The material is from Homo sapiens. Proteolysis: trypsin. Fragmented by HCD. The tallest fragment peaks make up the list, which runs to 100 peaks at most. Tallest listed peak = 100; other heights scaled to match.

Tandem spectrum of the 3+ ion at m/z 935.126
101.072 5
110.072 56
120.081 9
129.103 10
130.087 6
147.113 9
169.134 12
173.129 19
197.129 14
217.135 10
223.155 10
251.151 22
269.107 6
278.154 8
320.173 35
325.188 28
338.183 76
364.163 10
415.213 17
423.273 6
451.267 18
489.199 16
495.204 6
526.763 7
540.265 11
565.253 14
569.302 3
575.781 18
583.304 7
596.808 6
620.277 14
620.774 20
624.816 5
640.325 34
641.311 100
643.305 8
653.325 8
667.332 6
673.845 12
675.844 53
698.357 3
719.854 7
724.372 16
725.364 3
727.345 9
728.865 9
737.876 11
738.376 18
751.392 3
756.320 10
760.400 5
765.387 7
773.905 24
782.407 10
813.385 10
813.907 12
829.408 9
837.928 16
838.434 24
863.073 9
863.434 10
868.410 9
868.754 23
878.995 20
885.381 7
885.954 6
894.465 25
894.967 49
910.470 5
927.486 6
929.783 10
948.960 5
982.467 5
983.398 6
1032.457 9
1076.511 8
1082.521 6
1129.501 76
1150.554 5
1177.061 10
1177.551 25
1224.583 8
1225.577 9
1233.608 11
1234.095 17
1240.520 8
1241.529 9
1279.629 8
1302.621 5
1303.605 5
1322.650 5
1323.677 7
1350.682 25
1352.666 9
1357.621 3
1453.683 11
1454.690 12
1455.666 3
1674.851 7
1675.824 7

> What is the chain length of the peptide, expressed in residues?
24 residues in total.

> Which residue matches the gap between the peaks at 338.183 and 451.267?
A gap of 113.084 fits leucine or isoleucine (L/I), residue mass 113.084.

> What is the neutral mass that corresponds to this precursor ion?
Applying (m/z − 1.00728) × 3 yields 2802.356 Da.

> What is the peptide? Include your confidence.
1. SIHLSDERNLNAPVQPFEDPEHMK [almost certain]

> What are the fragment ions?
101.072 immonium Q, 110.072 immonium H, 120.081 immonium F, 129.103 y1-H2O, 130.087 y1-NH3, 147.113 y1, 169.134 int PV-CO, 173.129 a2, 197.129 int PV, 217.135 b4-H2O++, 223.155 int IH-CO, 251.151 int IH, 269.107 int HM, 278.154 y2, 320.173 b3-H2O, 325.188 int PVQ, 338.183 b3, 364.163 int PEH, 415.213 y3, 423.273 a4, 451.267 b4, 489.199 int PFED, 495.204 int PEHM, 526.763 b9++, 565.253 y9++, 583.304 b10++, 620.277 y10-H2O++, 620.774 y10-NH3++, 640.325 b11++, 641.311 y5, 653.325 b6, 667.332 b12-NH3++, 675.844 b12++, 698.357 int PVQPFE, 724.372 b13++, 727.345 y12++, 765.387 b14-NH3++, 773.905 b14++, 837.928 b15++, 838.434 b15++ isotope, 885.381 y7, 1032.457 y8, 1129.501 y9, 1177.061 y20++, 1224.583 y21-H2O++, 1233.608 y21++, 1240.520 y10-NH3, 1241.529 y10-NH3 isotope, 1279.629 b11, 1350.682 b12, 1453.683 y12, 1454.690 y12 isotope, 1674.851 b15

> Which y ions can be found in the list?
y1, y2, y3, y5, y7, y8, y9, y12, y20 and y21.